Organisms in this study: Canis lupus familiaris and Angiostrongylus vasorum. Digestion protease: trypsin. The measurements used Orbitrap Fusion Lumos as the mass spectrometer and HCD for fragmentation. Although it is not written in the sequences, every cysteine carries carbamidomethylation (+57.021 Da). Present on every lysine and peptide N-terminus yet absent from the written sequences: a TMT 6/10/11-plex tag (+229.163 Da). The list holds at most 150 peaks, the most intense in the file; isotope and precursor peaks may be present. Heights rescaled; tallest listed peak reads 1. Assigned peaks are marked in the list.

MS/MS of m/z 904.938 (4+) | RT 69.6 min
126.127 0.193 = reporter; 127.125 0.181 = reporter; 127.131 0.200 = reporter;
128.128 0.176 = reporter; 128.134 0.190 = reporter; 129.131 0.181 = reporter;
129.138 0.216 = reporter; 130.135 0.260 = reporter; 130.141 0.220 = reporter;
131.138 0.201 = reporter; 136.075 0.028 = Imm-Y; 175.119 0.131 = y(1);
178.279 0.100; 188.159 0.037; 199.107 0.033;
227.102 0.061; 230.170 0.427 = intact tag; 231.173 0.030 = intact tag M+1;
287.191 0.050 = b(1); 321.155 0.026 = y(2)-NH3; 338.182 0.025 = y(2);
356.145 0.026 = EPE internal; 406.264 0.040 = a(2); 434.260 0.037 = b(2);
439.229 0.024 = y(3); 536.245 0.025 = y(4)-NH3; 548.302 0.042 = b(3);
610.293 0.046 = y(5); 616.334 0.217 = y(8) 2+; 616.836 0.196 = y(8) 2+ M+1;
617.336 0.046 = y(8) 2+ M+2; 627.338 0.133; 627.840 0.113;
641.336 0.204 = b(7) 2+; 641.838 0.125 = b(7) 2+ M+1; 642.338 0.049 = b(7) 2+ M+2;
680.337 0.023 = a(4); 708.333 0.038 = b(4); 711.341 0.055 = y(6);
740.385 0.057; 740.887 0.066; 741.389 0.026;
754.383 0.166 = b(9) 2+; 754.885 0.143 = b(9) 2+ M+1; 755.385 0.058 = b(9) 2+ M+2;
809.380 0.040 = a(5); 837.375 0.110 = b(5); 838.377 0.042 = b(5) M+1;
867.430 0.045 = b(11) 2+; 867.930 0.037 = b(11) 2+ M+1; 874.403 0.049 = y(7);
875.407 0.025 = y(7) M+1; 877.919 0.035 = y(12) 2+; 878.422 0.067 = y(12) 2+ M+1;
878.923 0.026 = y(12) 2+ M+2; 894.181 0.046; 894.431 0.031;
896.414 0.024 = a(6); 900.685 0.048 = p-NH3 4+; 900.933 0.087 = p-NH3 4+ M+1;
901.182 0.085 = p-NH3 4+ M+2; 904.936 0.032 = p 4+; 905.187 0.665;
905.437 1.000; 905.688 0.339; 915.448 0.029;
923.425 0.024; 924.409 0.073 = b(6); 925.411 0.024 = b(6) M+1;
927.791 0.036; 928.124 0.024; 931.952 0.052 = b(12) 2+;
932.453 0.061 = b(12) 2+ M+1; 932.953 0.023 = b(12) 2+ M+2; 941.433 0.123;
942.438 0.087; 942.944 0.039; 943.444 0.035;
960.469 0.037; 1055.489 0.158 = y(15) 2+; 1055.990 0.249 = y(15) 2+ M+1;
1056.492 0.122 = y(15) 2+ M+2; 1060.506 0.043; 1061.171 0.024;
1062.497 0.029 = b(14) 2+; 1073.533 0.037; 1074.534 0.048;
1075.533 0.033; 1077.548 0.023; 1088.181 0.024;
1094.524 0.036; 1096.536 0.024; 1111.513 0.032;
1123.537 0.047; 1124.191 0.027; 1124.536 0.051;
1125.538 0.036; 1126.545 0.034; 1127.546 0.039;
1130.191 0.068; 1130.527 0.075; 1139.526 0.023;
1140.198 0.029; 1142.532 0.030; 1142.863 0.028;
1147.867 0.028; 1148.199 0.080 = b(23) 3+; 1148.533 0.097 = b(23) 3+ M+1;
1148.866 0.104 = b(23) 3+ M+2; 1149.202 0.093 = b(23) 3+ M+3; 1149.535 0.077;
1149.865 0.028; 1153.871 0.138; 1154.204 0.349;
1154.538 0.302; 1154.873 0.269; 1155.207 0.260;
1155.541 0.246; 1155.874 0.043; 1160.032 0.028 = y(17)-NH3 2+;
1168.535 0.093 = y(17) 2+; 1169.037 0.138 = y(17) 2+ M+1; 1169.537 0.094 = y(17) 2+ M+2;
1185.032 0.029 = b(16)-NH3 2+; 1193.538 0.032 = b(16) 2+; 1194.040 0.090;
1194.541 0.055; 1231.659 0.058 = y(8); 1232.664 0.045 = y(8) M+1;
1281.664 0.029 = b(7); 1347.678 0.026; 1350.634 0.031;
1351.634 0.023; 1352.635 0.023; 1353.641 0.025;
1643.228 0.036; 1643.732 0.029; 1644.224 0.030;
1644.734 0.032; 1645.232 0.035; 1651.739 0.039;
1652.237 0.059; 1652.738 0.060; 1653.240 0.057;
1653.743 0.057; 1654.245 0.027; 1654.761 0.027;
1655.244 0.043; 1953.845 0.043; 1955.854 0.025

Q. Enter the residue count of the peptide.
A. Residue count: 24.

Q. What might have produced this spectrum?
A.
- GFNCESKPEPEETCFDKYTGNTYR, probability 0.99

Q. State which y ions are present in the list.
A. y1, y2, y3, y5, y6, y7, y8, y12, y15 and y17.

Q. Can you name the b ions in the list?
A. b1, b2, b3, b4, b5, b6, b7, b9, b11, b12, b14, b16 and b23.

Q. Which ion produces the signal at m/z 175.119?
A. You are looking at y(1) at m/z 175.119, which corresponds to the last residue (R), charge 1+.

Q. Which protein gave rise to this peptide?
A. Fibronectin (FN1, Q28275, Canis lupus), residues 61 to 84 (not unique: other genes encoding it, 2).